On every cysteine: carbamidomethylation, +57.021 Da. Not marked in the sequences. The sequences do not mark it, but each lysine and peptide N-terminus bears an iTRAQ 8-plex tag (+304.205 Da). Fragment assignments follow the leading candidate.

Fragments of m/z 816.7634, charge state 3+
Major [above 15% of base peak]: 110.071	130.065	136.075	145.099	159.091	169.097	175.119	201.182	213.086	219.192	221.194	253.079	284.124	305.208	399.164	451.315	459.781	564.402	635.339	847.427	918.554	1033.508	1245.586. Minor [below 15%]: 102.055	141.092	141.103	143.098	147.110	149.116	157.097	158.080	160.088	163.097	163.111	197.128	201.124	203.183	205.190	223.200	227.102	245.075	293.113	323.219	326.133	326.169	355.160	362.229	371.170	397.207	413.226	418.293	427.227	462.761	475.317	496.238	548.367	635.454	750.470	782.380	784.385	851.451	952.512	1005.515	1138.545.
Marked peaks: 159.091 (W immonium) | 284.124 (PAD internal) | 355.160 (PADA internal) | 362.229 (b1) | 399.164 (PDW internal) | 451.315 (y1) | 459.781 (y6^2) | 475.317 (b2) | 564.402 (y2) | 750.470 (y4) | 847.427 (b5) | 918.554 (y6) | 1005.515 (a6) | 1033.508 (b6) | 1245.586 (b8)
Sequence: GLCPDWPDWVPADALK (secure, 99%)
Modifications: only the fixed ones | Elemental formula: C99[13C]14H170N26[15N]2O30S | Monoisotopic mass: 2447.2769 Da | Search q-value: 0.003 | Source protein: Putative filamin-A isoform X3 (C7M84_021887, A0A423U897) | Location: 61-76 | Peptide ends: one end was not made by the enzyme | Stretches of unproven order: C3-D5, P7-D8, W9-V10, P11-A12, D13-A14

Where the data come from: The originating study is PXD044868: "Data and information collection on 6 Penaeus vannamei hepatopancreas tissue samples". Sample species: Penaeus vannamei. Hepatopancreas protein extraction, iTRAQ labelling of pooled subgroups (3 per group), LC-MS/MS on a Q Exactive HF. The sample: material: hepatopancreas; treatment: white spot syndrome virus infection; time: 12 h post infection. The proteins were cleaved with trypsin. Instrument = Q Exactive HF.